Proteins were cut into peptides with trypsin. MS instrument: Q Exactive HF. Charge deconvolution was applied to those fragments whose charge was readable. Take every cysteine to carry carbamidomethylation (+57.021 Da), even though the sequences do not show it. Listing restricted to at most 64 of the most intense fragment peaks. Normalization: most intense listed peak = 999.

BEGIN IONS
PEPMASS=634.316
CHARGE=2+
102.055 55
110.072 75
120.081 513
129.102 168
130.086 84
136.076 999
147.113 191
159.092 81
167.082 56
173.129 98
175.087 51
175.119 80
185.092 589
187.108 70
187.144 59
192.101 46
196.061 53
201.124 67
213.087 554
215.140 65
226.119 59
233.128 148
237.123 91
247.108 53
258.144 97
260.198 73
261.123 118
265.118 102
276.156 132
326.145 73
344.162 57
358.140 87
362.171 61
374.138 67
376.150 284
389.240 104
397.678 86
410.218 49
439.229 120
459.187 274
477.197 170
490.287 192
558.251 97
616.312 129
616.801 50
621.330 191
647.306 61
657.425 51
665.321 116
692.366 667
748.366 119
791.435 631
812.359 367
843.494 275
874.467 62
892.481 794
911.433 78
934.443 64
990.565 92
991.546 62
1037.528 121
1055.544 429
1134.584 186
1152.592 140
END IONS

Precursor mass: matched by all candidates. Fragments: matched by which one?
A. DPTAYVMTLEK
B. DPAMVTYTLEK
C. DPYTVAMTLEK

Choice C, DPYTVAMTLEK.

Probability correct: 0.99
Annotation:
102.055 → imm. E
129.102 → y1-H2O
130.086 → y1-NH3
136.076 → imm. Y
147.113 → y1
173.129 → internal TV-CO
185.092 → a2
187.144 → internal TL-CO
201.124 → internal TV
213.087 → b2
215.140 → internal TL
233.128 → internal PY-CO
237.123 → internal YT-CO
247.108 → internal YT-H2O
258.144 → y2-H2O
261.123 → internal PY
265.118 → internal YT
276.156 → y2
344.162 → internal PYT-H2O
358.140 → b3-H2O
362.171 → internal PYT
376.150 → b3
389.240 → y3
459.187 → b4-H2O
477.197 → b4
490.287 → y4
558.251 → b5-H2O
621.330 → y5
647.306 → b6
692.366 → y6
791.435 → y7
874.467 → y8-H2O
892.481 → y8
1037.528 → y9-H2O
1055.544 → y9
1134.584 → y10-H2O
1152.592 → y10